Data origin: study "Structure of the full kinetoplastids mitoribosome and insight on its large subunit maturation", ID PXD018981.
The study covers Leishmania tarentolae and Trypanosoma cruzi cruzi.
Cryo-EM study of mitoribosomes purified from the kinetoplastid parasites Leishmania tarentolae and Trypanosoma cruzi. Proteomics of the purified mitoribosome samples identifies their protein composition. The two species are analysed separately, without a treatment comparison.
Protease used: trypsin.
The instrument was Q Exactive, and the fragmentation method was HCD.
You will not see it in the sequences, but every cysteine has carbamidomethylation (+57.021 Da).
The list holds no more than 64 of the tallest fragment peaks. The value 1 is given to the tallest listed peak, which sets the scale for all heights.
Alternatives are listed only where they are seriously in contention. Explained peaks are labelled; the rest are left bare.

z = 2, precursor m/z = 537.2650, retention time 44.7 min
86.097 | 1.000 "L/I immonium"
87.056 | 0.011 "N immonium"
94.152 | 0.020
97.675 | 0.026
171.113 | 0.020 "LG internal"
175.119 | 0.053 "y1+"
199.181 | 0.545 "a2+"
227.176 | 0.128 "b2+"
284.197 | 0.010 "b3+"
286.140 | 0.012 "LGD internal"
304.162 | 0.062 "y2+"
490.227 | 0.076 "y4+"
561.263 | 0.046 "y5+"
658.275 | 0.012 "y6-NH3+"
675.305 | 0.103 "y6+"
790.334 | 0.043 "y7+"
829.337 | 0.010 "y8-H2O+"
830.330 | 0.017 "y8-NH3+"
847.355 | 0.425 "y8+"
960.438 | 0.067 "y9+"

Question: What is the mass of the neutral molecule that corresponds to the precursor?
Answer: In daltons, 1072.515, from (m/z − 1.00728) × 2.

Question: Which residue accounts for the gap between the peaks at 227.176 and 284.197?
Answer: Measured gap 57.021 versus residue mass 57.021: a match to glycine (G).

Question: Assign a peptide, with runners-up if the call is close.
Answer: LLGDNAGEER (prob. 99%)

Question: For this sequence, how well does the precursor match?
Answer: Against the calculated m/z of 537.2647, the error is +0.5 ppm.

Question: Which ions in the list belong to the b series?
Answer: b2 and b3.

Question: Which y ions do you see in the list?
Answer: y1, y2, y4, y5, y6, y7, y8 and y9.